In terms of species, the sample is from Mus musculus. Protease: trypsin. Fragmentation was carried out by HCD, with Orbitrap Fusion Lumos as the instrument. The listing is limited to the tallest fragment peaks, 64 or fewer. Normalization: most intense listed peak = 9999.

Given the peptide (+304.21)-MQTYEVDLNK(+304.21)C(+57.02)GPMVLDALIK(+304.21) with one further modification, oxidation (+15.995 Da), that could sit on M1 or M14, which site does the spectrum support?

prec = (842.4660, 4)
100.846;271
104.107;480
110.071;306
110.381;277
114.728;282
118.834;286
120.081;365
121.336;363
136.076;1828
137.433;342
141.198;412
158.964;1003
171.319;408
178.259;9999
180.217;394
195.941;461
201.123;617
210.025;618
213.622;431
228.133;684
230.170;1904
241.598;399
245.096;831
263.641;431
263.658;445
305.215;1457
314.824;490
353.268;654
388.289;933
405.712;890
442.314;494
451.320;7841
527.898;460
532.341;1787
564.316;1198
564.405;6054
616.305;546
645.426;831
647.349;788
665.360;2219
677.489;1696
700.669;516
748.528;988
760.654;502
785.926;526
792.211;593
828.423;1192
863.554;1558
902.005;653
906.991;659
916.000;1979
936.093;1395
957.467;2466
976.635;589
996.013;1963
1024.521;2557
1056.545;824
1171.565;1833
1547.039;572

For b3 at 665.360, b5 at 957.467 and b12++ at 1024.521, M14 gives a match and placement on M1 gives none. The modification lies on M14, hence (+304.21)-MQTYEVDLNK(+304.21)C(+57.02)GPM(+15.99)VLDALIK(+304.21).

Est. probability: 99%
What each peak is: [(136.076, "immonium Y"), (228.133, "LN internal"), (245.096, "PM(+15.99) internal"), (305.215, "whole tag"), (451.320, "y1"), (564.316, "b2"), (564.405, "y2"), (647.349, "b3-H2O"), (665.360, "b3"), (677.489, "y3"), (748.528, "y4"), (828.423, "b4"), (863.554, "y5"), (906.991, "b10-H2O++"), (916.000, "b10++"), (957.467, "b5"), (976.635, "y6"), (996.013, "b11++"), (1024.521, "b12++"), (1056.545, "b6"), (1171.565, "b7")]